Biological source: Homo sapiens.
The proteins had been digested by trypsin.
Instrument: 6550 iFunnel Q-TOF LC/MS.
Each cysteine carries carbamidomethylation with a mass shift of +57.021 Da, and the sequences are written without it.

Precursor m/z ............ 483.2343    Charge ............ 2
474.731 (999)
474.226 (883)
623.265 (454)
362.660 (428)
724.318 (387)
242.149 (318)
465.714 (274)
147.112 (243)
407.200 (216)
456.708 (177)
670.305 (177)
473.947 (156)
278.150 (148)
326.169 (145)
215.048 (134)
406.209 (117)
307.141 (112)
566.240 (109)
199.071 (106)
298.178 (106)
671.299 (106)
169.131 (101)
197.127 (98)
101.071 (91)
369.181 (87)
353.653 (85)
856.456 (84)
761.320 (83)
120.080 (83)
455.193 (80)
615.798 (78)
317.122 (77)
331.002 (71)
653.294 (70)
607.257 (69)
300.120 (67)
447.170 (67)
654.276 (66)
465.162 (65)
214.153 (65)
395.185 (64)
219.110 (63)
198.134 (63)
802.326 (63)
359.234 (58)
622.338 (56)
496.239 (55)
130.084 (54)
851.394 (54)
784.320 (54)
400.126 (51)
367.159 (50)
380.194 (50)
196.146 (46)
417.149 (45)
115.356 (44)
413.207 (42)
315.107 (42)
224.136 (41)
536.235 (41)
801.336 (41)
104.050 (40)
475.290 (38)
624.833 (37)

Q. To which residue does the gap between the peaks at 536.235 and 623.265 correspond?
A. Here the gap is 87.030, a match for serine (S) with its residue mass of 87.032.

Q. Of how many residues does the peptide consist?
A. Its length is 8 residues.

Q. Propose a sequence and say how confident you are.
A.
- QLTSEEMK, probability 99%

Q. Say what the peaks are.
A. 147.11 [y1], 278.15 [y2], 407.20 [y3], 536.24 [y4], 623.27 [y5], 724.32 [y6], 362.66 [y6++], 242.15 [b2], 130.08 [y1-NH3], 353.65 [y6-H2O++], 224.14 [b2-H2O], 326.17 [b3-NH3], 413.21 [b4-NH3], 670.31 [b6-H2O], 671.30 [b6-NH3], 801.34 [b7-H2O], 802.33 [b7-NH3], 101.07 [a1], 214.15 [a2], 474.23 [parent-H2O++], 447.17 [TSEE internal], 104.05 [M immonium], 474.73 [parent-H2O++ M+1]

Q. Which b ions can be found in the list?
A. b2.

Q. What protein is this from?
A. Aldo-keto reductase family 1 member C1 (AKR1C1, Q04828), residues 287 to 294; number of other genes with the same peptide: 1.